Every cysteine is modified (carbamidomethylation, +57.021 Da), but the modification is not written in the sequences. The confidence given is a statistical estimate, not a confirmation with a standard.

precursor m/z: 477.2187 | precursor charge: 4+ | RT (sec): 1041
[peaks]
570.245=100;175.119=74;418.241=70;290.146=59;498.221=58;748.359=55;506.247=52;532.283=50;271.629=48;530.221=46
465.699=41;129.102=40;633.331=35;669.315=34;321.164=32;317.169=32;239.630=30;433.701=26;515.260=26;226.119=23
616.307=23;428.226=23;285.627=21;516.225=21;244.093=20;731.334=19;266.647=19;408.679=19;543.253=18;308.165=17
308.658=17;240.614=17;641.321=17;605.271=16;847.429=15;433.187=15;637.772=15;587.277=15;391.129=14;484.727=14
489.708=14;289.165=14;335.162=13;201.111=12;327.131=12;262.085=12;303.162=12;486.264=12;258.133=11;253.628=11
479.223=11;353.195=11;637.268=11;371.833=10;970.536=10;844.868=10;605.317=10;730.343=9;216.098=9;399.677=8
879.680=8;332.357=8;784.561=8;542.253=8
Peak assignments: 175.119 is y1 | 201.111 is y3-NH3++ | 216.098 is int(TN) | 258.133 is y4-NH3++ | 266.647 is y4++ | 290.146 is y2 | 303.162 is a2 | 308.165 is y5-H2O++ | 308.658 is y5-NH3++ | 317.169 is y5++ | 418.241 is y3 | 465.699 is b7++ | 515.260 is y4-NH3 | 530.221 is b8++ | 532.283 is y4 | 616.307 is y5-NH3 | 633.331 is y5 | 637.268 is b10++ | 637.772 is b10++ iso1 | 730.343 is y6-H2O | 731.334 is y6-NH3 | 748.359 is y6 | 847.429 is y7
Best hit: (carb)-MREHVM(ox)SEVDTNKDR (low, 50%); or (carb)-M(ox)REHVMSEVDTNKDR (low, 45%)
Precursor neutral mass: 1904.846 Da

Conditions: Organism of origin: Homo sapiens. Sample conditions: clinical group: histologically normal; time: fetal; material: liver; extract: basic reversed-phase peptide fractionation; method: basic reversed-phase fractionation, LTQ Orbitrap Elite; fraction: 08. Spectra were acquired by HCD fragmentation.